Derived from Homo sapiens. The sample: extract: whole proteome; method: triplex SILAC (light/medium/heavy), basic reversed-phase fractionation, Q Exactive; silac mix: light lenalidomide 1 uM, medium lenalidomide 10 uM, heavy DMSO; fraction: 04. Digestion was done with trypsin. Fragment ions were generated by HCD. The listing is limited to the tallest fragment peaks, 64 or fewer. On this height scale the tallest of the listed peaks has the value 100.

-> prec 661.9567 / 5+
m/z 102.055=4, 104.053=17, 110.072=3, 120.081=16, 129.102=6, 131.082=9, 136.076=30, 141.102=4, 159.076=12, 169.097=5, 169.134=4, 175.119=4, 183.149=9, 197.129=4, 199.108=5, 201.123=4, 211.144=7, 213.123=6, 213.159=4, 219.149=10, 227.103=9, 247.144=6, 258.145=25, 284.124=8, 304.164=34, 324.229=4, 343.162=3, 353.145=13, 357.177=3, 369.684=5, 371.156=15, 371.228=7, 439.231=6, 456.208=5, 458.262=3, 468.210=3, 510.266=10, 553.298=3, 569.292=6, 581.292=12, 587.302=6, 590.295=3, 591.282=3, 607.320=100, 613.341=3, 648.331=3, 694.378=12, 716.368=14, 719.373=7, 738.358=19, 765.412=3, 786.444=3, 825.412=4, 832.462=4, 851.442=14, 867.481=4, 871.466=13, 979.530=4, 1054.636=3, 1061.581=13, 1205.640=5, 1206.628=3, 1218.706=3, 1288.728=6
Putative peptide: SAVLSEPVLFLKPSTAYAPEGSPILMPAYTR - very likely
Mods: none; Formula: C153H241N35O44S; Calculated monoisotopic mass: 3304.7417 Da; Precursor error: +1.6 ppm; Intensity explained: 78%; From protein: Oxaloacetate tautomerase FAHD1, mitochondrial (FAHD1, Q6P587); Protein positions: 33-63; Residues whose order the peaks leave open: S1-A2, P7-A18, P19-E20, G21-S22, P23-I24, Y29-T30
Marked peaks:
m/z 102.055=4 "E immonium", 104.053=17 "M immonium", 110.072=3 "unassigned", 120.081=16 "F immonium", 129.102=6 "unassigned", 131.082=9 "a2+", 136.076=30 "Y immonium", 141.102=4 "internal AP-CO", 159.076=12 "b2+", 169.097=5 "internal AP", 169.134=4 "internal PV-CO", 175.119=4 "y1+", 183.149=9 "internal PI-CO", 197.129=4 "internal PV", 199.108=5 "internal EP-CO", 201.123=4 "internal LS", 211.144=7 "internal PI", 213.123=6 "unassigned", 213.159=4 "internal VL", 219.149=10 "unassigned", 227.103=9 "internal EP", 247.144=6 "unassigned", 258.145=25 "b3+", 284.124=8 "internal PEG", 304.164=34 "y5++", 324.229=4 "internal PIL", 343.162=3 "unassigned", 353.145=13 "unassigned", 357.177=3 "internal PSTA", 369.684=5 "y6++", 371.156=15 "internal PEGS", 371.228=7 "b4+", 439.231=6 "y3+", 456.208=5 "unassigned", 458.262=3 "b5+", 468.210=3 "internal PEGSP", 510.266=10 "y4+", 553.298=3 "unassigned", 569.292=6 "b6-H2O+", 581.292=12 "internal PEGSPI", 587.302=6 "b6+", 590.295=3 "y5-NH3+", 591.282=3 "unassigned", 607.320=100 "y5+", 613.341=3 "unassigned", 648.331=3 "unassigned", 694.378=12 "unassigned", 716.368=14 "y13++", 719.373=7 "unassigned", 738.358=19 "y6+", 765.412=3 "b8-H2O+", 786.444=3 "unassigned", 825.412=4 "unassigned", 832.462=4 "unassigned", 851.442=14 "y7+", 867.481=4 "unassigned", 871.466=13 "unassigned", 979.530=4 "unassigned", 1054.636=3 "unassigned", 1061.581=13 "y9+", 1205.640=5 "y11+", 1206.628=3 "unassigned", 1218.706=3 "unassigned", 1288.728=6 "unassigned"